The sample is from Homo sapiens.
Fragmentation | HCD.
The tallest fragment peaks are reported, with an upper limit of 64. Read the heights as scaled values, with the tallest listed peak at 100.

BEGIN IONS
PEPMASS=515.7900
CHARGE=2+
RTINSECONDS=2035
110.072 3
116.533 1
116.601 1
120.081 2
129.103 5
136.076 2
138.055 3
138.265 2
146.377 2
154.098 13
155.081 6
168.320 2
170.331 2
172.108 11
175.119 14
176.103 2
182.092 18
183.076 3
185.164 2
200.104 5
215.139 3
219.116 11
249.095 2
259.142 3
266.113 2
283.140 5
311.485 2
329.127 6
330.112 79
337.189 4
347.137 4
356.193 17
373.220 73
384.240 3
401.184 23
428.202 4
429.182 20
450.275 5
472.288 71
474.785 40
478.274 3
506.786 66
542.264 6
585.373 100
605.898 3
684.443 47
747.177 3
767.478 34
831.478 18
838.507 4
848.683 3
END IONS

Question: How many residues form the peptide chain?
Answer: 9 residues in total.

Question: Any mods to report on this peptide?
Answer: The answer is yes: oxidation on M3.

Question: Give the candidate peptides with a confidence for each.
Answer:
#1 QAM[Oxidation]VIVPTR - 99%

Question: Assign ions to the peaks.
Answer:
| m/z | ion |
|---|---|
| 175.12 | y1 |
| 373.22 | y3 |
| 472.29 | y4 |
| 585.37 | y5 |
| 684.44 | y6 |
| 831.48 | y7 |
| 200.10 | b2 |
| 347.14 | b3 |
| 259.14 | y2-NH3 |
| 356.19 | y3-NH3 |
| 767.48 | y7-CH4SO |
| 182.09 | b2-H2O |
| 183.08 | b2-NH3 |
| 283.14 | b3-CH4SO |
| 329.13 | b3-H2O |
| 330.11 | b3-NH3 |
| 428.20 | b4-H2O |
| 429.18 | b4-NH3 |
| 542.26 | b5-NH3 |
| 172.11 | a2 |
| 506.79 | precursor-H2O²⁺ |

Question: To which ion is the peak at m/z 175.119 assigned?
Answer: The ion observed at m/z 175.119 is y1. It represents the last residue (R), charge 1+.

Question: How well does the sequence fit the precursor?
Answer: Calculation gives m/z 515.7893, hence an error of +1.3 ppm.

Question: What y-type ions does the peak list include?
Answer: y1, y3, y4, y5, y6 and y7.